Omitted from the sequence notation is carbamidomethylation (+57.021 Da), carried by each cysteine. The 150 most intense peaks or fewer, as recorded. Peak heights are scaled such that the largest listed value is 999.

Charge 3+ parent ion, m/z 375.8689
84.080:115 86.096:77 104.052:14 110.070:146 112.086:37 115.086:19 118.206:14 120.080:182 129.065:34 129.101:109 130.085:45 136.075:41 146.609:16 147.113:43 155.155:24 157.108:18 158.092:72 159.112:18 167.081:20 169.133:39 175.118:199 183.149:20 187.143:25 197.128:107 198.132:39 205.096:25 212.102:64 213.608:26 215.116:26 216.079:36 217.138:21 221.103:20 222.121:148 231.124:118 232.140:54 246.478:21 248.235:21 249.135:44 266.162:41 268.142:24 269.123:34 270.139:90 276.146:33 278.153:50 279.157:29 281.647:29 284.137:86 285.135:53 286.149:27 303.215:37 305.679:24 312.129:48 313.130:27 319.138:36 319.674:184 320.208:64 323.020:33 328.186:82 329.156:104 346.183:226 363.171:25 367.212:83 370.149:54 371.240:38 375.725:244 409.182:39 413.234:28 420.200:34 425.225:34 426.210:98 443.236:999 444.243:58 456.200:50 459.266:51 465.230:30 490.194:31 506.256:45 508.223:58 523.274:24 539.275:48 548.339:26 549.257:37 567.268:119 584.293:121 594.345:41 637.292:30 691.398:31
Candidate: KHFGNVPNGR
Conf.: 99%
Mods: none
Explained intensity: 58%
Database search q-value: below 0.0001
Protein: Rhoptry metalloprotease toxolysin TLN1 (TLN1, S8G9G0)
Position in protein: 290-299
Observed mass: 1124.585 Da
Residues the ladder does not order: K1-H2, G4-N5
Peak assignments: y1 (175.118), y2 (232.140), y3 (346.183), y4 (443.236), y4(2+) (222.121), b2 (266.162), b3 (413.234), b5 (584.293), y1-H2O (157.108), y1-NH3 (158.092), y2-NH3 (215.116), y3-NH3 (329.156), y4-H2O (425.225), y4-NH3 (426.210), y4-NH3(2+) (213.608), b2-NH3 (249.135), b5-NH3 (567.268), b5-NH3(2+) (284.137), int. VP-CO (169.133), int. VP (197.128), int. FG (205.096), int. PN (212.102), int. PNG (269.123), int. HF (285.135), int. FGN (319.138), int. HFGN (456.200), immonium K-NH3 (84.080), immonium H (110.070), immonium R-NH3 (112.086), immonium F (120.080), int. VP M+1 (198.132), y4 M+1 (444.243)

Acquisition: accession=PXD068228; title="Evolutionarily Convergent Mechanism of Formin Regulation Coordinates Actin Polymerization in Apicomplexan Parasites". Derived from Toxoplasma gondii ME49. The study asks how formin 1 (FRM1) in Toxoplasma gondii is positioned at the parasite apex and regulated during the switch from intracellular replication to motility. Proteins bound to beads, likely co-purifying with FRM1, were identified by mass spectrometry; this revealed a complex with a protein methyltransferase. Recorded for this sample: strain: ME49; extract: in-gel tryptic digest. Proteins were digested with trypsin. Which instrument? Orbitrap Eclipse.